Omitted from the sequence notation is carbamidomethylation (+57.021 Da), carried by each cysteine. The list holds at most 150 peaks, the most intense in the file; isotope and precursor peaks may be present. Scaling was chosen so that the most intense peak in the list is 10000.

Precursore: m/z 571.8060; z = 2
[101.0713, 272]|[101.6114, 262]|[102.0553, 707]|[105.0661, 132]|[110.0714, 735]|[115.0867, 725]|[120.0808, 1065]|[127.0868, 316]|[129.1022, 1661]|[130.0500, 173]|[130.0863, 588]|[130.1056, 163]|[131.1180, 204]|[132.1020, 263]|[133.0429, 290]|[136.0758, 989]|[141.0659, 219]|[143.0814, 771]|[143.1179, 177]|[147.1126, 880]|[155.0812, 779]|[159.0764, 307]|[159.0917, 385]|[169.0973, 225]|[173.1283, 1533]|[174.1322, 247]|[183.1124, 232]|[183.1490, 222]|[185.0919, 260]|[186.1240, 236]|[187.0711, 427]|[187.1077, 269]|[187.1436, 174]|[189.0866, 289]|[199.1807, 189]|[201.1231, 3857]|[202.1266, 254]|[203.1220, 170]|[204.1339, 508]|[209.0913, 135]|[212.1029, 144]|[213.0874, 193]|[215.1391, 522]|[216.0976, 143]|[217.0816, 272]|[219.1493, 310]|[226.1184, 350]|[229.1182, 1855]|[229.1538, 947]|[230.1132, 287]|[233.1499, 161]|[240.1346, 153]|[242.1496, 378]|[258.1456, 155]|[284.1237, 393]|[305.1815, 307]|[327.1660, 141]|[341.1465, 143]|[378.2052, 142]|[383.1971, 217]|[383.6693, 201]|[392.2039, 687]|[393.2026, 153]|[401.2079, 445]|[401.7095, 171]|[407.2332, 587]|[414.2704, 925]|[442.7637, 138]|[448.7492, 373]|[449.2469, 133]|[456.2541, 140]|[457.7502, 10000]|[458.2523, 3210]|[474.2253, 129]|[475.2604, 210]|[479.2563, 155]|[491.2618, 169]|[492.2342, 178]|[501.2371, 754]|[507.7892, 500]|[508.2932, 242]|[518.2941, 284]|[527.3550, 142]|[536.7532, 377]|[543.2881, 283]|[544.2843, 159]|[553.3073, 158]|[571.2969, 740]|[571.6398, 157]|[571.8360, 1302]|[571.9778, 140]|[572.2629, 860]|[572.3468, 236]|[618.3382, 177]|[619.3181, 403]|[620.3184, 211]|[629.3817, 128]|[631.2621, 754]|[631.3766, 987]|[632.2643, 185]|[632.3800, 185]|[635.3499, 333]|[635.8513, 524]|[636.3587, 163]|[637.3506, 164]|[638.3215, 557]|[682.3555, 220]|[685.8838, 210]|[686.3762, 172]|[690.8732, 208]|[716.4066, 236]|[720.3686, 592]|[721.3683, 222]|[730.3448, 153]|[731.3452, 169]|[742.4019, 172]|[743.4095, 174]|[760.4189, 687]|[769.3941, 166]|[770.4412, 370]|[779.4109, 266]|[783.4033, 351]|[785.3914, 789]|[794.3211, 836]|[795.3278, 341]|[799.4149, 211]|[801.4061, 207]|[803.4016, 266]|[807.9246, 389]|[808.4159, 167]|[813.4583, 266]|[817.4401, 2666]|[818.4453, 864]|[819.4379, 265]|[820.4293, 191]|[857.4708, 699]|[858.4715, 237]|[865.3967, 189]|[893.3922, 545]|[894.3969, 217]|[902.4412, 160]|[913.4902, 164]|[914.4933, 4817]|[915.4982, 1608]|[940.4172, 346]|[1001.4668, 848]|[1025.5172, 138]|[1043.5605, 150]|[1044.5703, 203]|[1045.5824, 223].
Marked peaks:
102.0553: immonium E
127.0868: PG-CO internal
132.1020: y1
155.0812: PG internal
159.0764: GE-CO internal
187.0711: GE internal
201.1231: a2
202.1266: a2 M+1
215.1391: y2-H2O
229.1182: b2
233.1499: y2
284.1237: EPG internal
448.7492: y8-H2O++
449.2469: y8-H2O++ M+1
456.2541: GELR internal
457.7502: y8++
458.2523: y8++ M+1
518.2941: y4
553.3073: PGELR internal
631.3766: y5
632.3800: y5 M+1
682.3555: PGELRE internal
742.4019: y6-H2O
760.4189: y6
817.4401: y7
818.4453: y7 M+1
914.4933: y8
915.4982: y8 M+1
1025.5172: y9-H2O
Top hit: VEPGELRETL - confident, 99%
Explained intensity: 46%; Bond coverage: 7 of 9; Species: Homo sapiens

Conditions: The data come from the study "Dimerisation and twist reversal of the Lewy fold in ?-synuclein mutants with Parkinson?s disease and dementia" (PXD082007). The sample analysed here came from Homo sapiens. The peptides result from digestion with trypsin. Fragmentation technique: HCD.